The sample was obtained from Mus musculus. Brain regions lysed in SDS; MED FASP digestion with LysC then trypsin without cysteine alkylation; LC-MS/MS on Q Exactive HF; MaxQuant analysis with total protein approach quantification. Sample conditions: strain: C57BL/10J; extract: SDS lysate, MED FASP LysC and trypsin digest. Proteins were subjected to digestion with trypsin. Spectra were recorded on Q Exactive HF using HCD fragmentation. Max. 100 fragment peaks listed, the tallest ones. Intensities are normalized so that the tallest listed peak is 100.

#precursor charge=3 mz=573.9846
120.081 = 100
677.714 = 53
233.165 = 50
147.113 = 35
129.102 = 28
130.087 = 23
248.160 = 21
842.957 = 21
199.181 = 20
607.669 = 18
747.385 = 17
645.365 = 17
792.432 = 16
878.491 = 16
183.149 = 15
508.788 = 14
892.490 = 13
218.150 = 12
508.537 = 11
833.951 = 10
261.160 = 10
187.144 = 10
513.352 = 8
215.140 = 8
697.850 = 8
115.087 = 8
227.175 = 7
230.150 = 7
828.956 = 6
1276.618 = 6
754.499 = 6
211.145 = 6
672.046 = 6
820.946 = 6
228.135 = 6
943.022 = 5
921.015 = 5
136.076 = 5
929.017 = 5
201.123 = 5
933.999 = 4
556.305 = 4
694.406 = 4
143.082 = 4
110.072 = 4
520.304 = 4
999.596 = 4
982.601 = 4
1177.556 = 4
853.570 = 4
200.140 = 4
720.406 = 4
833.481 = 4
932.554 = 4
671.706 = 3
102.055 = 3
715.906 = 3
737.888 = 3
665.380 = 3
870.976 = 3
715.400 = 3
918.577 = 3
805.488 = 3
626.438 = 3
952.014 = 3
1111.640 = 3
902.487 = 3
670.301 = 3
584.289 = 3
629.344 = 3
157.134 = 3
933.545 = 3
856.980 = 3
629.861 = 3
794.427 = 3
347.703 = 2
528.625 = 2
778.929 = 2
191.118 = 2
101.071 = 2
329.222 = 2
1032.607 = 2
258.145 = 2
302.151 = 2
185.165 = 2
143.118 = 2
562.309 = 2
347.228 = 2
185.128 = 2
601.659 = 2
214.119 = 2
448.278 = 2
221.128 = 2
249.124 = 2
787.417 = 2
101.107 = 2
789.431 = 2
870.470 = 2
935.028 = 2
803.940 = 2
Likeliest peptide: AAFTAFEEVQLPRLK
How sure: confident, 99%
Lower-ranked matches: -
Mods: none
Formula: C80H126N20O22
Monoisotopic mass: 1718.9356 Da
Precursor mass error: -2.1 ppm
Bonds covered: 11 of 14
Species: Mus musculus
Residues the ladder does not order: P12-L14
Peak labels: 101.071 is immonium Q, 101.107 is immonium K, 102.055 is immonium E, 115.087 is a2, 120.081 is immonium F, 129.102 is y1-18, 130.087 is y1-17, 143.082 is b2, 147.113 is y1, 200.140 is y3-17^2, 513.352 is y4, 626.438 is y5, 629.861 is y10^2, 665.380 is y11^2, 715.906 is y12^2, 754.499 is y6, 787.417 is b14^2, 789.431 is y13^2, 853.570 is y7, 982.601 is y8, 1111.640 is y9